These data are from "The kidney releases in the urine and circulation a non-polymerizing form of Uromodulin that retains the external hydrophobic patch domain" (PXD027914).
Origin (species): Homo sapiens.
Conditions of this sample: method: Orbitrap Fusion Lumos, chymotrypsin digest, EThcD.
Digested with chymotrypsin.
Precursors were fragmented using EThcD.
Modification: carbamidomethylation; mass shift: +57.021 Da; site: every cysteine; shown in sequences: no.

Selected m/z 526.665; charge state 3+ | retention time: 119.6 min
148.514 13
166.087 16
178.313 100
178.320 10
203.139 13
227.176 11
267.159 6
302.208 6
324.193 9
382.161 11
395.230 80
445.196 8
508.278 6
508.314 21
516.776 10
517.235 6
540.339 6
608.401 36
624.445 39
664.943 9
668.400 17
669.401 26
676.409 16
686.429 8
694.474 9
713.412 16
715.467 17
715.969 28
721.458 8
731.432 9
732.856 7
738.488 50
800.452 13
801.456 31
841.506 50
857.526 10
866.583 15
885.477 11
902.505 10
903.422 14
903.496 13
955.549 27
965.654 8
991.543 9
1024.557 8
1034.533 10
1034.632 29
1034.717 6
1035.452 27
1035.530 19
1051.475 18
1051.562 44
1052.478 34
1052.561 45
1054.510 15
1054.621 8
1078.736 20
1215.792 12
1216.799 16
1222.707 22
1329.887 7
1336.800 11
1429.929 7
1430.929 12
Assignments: y1 = 166.087 | y7 = 857.526 | y12^2 = 676.409 | z6 = 713.412 | z7 = 841.506 | z8 = 955.549 | z9 = 1054.621 | z11 = 1222.707 | z12^2 = 668.400 | b2 = 227.176 | b7 = 721.458 | c6 = 624.445 | c7 = 738.488 | c8 = 866.583 | c9 = 965.654 | c10 = 1078.736 | c11 = 1215.792 | c11^2 = 608.401 | c12^2 = 664.943 | c13 = 1429.929 | c13^2 = 715.467 | z12+1 = 1336.800 | c13^2 iso1 = 715.969 | c11 iso1 = 1216.799
Rank 1: IIIAPVNKVIHLTF
Estimated confidence: 99%
Theoretical neutral mass: 1576.9705 Da
Matched intensity: 39%
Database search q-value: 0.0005
Protein: Cubilin (CUBN, O60494)
Protein's organism: Homo sapiens
Neutral mass: 1576.973 Da